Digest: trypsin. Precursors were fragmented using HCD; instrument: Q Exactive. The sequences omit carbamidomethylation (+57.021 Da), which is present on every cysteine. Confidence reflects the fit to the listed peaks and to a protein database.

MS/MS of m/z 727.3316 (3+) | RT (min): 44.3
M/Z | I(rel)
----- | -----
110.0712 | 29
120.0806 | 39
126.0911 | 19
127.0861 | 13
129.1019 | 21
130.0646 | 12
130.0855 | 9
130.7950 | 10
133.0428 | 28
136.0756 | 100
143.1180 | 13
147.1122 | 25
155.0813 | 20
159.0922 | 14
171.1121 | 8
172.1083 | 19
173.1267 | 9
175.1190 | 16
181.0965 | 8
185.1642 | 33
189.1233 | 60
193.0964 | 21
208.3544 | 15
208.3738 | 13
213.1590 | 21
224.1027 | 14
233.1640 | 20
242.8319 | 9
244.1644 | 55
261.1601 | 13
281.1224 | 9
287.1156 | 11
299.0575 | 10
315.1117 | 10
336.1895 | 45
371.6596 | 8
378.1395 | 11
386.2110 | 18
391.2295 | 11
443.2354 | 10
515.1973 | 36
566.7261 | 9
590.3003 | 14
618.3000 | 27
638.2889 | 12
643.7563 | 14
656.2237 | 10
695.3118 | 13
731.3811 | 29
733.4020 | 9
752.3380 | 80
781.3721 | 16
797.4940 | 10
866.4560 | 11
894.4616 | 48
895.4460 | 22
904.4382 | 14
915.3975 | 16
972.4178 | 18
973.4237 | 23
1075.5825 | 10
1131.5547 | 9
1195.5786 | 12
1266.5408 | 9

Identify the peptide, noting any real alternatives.
IGYHFIYPGCGYGGSCFPK
Confidence in the match: 99%
Other contenders: none found

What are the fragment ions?
147.1122: y1, 244.1644: y2, 391.2295: y3, 638.2889: y5, 695.3118: y6, 752.3380: y7, 915.3975: y8, 972.4178: y9, 566.7261: y10^2, 643.7563: y12^2, 171.1121: b2, 618.3000: b5, 731.3811: b6, 129.1019: y1-H2O, 130.0855: y1-NH3, 143.1180: a2, 590.3003: a5, 127.0861: int PG-CO, 155.0813: int PG, 233.1640: int FI-CO, 261.1601: int FI, 315.1117: int PGC, 110.0712: H immonium, 120.0806: F immonium, 133.0428: C(cam) immonium, 136.0756: Y immonium

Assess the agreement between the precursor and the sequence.
The calculated m/z comes out at 727.3291, for an error of +3.4 ppm.

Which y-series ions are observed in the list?
y1, y2, y3, y5, y6, y7, y8, y9, y10 and y12.